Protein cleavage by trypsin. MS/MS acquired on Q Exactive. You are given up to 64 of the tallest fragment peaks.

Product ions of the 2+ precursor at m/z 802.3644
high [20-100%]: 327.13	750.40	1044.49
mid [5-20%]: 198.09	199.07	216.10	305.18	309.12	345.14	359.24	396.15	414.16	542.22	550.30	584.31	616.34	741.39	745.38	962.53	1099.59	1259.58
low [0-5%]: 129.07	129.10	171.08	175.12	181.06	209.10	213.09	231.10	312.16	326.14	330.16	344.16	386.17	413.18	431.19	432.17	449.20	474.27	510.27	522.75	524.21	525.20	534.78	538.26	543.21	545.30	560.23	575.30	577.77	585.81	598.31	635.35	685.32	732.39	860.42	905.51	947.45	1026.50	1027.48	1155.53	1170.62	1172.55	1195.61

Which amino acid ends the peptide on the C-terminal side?
Residue: arginine (R).

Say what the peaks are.
y1 175.12, y3 359.24, y4 474.27, y5 545.30, y6 616.34, y7 745.38, y8 860.42, y9 947.45, y10 1044.49, y10^2+ 522.75, y11 1172.55, y12 1259.58, b3 345.14, b4 432.17, b5 560.23, y11-NH3 1155.53, y11-H2O^2+ 577.77, y13-H2O^2+ 685.32, b2-H2O 199.07, b3-H2O 327.13, b4-H2O 414.16, b5-H2O 542.22, int. SQ-H2O 198.09, int. SQ 216.10, int. QSQ-H2O 326.14, int. QSQ 344.16, int. SQSQ 431.19

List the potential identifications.
#1 ESQSQPSDEAADALR | 99%

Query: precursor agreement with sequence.
The m/z calculates to 802.3634, so the error is +1.3 ppm.

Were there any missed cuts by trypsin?
None present.

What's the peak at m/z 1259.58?
That peak, m/z 1259.58, is y12: the last 12 residues (SQPSDEAADALR), charge 1+.